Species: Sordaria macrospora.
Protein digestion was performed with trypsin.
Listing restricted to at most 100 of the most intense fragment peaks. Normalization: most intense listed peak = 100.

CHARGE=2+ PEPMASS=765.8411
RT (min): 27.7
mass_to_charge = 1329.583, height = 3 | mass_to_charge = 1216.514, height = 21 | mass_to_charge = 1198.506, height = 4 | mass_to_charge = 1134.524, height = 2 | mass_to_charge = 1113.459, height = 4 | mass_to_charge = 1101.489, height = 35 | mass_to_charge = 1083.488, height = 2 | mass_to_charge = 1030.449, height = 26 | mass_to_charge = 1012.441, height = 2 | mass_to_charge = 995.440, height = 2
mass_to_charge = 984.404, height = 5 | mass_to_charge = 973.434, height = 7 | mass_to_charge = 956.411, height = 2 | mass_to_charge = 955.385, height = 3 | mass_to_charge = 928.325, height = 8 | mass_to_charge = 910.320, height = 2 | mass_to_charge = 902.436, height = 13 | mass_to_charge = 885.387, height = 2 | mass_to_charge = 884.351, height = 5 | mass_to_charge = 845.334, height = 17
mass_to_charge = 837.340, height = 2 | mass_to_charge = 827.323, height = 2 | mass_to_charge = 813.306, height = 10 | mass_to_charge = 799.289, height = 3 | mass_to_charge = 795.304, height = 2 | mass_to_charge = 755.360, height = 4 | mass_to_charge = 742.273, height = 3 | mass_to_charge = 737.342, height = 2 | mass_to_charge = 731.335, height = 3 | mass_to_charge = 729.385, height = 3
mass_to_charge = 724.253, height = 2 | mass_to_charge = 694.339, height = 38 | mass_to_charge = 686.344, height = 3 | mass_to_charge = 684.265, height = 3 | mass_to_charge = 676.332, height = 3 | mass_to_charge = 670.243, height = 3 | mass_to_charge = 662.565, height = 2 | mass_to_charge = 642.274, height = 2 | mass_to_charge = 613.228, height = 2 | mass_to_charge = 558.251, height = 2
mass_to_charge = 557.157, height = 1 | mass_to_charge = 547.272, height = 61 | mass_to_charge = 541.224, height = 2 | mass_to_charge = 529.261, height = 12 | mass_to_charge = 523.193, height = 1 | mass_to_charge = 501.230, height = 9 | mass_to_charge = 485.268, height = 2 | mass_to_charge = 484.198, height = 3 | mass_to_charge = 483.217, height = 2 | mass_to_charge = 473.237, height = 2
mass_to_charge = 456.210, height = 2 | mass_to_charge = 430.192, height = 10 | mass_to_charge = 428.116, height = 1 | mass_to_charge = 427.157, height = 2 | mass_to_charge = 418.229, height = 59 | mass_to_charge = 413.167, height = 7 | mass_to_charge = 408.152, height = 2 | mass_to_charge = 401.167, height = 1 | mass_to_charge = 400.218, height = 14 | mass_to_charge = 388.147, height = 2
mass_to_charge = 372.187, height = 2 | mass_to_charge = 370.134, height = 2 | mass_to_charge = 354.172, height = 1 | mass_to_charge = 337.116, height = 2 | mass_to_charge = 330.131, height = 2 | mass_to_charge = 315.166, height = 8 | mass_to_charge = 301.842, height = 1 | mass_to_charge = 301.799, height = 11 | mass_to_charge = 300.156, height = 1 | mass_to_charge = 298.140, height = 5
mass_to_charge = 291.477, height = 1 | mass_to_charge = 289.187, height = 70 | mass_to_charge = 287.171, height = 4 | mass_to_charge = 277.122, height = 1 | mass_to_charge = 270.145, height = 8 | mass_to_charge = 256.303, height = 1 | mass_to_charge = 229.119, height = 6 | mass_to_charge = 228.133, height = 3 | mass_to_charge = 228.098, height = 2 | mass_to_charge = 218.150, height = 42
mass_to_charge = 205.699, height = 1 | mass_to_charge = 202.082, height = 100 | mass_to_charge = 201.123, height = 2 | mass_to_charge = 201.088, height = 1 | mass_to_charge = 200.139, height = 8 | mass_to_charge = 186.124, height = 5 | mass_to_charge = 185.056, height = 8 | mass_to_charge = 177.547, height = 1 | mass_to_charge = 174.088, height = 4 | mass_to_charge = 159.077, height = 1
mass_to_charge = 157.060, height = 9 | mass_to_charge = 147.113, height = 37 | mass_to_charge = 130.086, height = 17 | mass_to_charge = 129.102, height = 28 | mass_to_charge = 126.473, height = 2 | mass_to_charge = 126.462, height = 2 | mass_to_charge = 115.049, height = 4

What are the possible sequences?
SNIDAGKC(triox)FEEAAK - good, 90%

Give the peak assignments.
b2+: 202.082
y3+: 289.187
y5+: 547.272
y4+: 418.229
y2+: 218.150
y6+: 694.339
y1+: 147.113
y10+: 1101.489
y1-H2O+: 129.102
y9+: 1030.449
y11+: 1216.514
y1-NH3+: 130.086
y7+: 845.334
y4-H2O+: 400.218
y5-H2O+: 529.261
b4+: 430.192
b5+: 501.230
b3+: 315.166
y2-H2O+: 200.139
b2-NH3+: 185.056
b4-NH3+: 413.167
y8+: 973.434
int(ID): 229.119
int(GK): 186.124
b9+: 984.404
b3-NH3+: 298.140
a3+: 287.171
b10+: 1113.459
a2+: 174.088
y11-H2O+: 1198.506
int(NI): 228.133
b7+: 686.344
y6-H2O+: 676.332
b6+: 558.251
y8-NH3+: 956.411
int(DAGK): 372.187
int(AGKC(triox)): 408.152
b8+: 837.340
y9-H2O+: 1012.441
y7-H2O+: 827.323
y2-NH3+: 201.123
int(GKC(triox)): 337.116
b6-NH3+: 541.224
a5+: 473.237
int(EEA): 330.131
b5-H2O+: 483.217
int(C(triox)FEE): 557.157
int(EA): 201.088
int(EEAA): 401.167
int(IDA): 300.156